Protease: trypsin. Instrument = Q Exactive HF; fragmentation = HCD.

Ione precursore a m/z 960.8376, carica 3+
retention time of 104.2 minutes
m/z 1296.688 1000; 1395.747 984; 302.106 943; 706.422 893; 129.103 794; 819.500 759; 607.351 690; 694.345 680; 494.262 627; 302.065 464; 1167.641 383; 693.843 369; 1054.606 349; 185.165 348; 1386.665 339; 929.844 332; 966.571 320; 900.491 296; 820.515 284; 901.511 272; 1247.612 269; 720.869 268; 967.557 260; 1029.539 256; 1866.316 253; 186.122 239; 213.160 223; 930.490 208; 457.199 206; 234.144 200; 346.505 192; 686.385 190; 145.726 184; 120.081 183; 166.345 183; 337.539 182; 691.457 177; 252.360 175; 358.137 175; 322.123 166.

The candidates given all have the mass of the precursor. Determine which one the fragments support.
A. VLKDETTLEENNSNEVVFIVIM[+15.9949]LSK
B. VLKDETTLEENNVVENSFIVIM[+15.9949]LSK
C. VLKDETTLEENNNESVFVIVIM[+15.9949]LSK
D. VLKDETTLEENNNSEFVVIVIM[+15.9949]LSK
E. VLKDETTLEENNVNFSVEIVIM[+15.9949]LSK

Option B, VLKDETTLEENNVVENSFIVIM[+15.9949]LSK. Matched b and y ions per candidate: 12 for A, 15 for B, 11 for C, 11 for D and 12 for E.

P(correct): 0.99
Marked peaks:
120.081,immonium F
129.103,y1-18
185.165,a2
213.160,b2
234.144,y2
358.137,int. ENN
494.262,y4
607.351,y5
686.385,b6
693.843,b12(2+)
706.422,y6
819.500,y7
900.491,b8
966.571,y8
1029.539,b9
1167.641,y10
1296.688,y11
1386.665,b12
1395.747,y12